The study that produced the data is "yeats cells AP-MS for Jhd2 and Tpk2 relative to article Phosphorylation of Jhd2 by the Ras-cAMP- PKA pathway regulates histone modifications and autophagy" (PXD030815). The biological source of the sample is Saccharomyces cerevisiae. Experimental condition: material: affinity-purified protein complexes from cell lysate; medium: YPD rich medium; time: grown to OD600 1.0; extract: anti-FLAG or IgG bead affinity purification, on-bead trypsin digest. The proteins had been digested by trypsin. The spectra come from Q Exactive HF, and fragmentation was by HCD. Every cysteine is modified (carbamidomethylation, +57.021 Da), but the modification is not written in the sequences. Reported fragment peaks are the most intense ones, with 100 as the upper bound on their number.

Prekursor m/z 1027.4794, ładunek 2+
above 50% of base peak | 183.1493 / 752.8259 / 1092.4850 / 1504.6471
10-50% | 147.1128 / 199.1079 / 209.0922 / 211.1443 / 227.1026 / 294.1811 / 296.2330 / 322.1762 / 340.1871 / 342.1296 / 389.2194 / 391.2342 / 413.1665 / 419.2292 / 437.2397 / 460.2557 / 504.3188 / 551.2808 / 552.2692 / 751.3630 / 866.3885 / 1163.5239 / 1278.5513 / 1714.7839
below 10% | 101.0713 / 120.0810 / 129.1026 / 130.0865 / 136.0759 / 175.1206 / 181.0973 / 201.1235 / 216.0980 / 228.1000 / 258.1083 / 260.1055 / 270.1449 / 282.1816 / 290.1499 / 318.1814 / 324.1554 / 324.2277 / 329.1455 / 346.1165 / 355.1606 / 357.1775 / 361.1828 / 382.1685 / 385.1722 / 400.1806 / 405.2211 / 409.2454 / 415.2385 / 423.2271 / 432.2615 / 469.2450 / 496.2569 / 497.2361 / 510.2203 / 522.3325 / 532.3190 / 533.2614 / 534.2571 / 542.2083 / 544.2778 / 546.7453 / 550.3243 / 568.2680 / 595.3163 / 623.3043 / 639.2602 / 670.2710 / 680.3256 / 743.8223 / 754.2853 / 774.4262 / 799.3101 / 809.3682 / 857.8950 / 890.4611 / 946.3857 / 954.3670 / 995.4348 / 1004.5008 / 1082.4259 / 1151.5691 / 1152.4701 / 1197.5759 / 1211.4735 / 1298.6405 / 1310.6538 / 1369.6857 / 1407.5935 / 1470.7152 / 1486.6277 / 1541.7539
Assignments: y1 +K 147.11, y2 +F 294.18, y3 +E 423.23, y4 +Q 551.28, y5 +E 680.33, y6 +A 751.36, y7 +D 866.39, y8 +E 995.43, y9 +P 1092.49, y9++ 546.75, y10 +A 1163.52, y11 +D 1278.55, y12 +E 1407.59, y13 +P 1504.65, y13++ 752.83, y14++ +L 809.37, y15 +P 1714.78, y15++ 857.90, b2 +EP 227.10, b3 +I 340.19, b4 +P 437.24, b5 +L 550.32, y1-H2O 129.10, y1-NH3 130.09, y4-NH3 534.26, y13-H2O 1486.63, y13-H2O++ 743.82, b2-H2O 209.09, b3-H2O 322.18, b4-H2O 419.23, b5-H2O 532.32, a2 199.11, a4 409.25, a5 522.33, int PI-CO 183.15, int PI 211.14, int EQ 258.11, int IPL 324.23, int AEQ 329.15, int PED 342.13, int PEDA 413.17, int PEDAP 510.22, int PEDAE 542.21, int PLPED 552.27, int PLPEDA 623.30, int PEDAPE 639.26, int PEDAEQ 670.27, imm Q 101.07, imm F 120.08
Possible identities:
* EPIPLPEDAPEDAEQEFK - 0.99
Molecular formula: C91H136N20O34; Calculated monoisotopic mass: 2052.9528 Da; Precursor error: -4.2 ppm; Intensity explained: 74%; Cleavages seen: 16 of 17; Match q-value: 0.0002; From protein: Heat shock protein homolog SSE1 (SSE1, P32589); Species: Saccharomyces cerevisiae; Neutral mass: 2052.944 Da; Specificity: one end was not made by the enzyme; Order taken from the database: E1-P2